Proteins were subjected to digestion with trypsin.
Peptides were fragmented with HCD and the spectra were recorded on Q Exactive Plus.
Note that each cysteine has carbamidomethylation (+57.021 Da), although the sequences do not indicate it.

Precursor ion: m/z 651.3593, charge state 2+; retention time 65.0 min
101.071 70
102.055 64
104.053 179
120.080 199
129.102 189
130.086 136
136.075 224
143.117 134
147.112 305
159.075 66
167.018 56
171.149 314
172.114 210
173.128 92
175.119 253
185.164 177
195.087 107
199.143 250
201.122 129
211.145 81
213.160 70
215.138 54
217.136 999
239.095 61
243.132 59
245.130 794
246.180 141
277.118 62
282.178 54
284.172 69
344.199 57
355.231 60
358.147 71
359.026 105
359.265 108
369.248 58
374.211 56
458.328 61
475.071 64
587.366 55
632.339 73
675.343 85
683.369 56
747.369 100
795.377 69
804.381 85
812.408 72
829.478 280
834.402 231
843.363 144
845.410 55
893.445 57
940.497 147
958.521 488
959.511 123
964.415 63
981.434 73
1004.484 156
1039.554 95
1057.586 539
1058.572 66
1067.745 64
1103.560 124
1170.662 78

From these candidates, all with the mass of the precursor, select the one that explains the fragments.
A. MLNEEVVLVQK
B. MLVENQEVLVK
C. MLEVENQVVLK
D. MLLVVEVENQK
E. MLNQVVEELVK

The answer is MLVENQEVLVK, option B.

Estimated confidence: 0.99
Peaks accounted for: 217.14 a2, 245.13 b2, 1057.59 y9, 958.52 y8, 147.11 y1, 829.48 y7, 129.10 y1-H2O, 104.05 M immonium, 185.16 int(LV-CO), 940.50 y8-H2O, 246.18 y2, 130.09 y1-NH3, 359.27 y3, 1170.66 y10, 213.16 int(LV), 101.07 Q immonium, 102.06 E immonium, 458.33 y4, 344.20 b3, 587.37 y5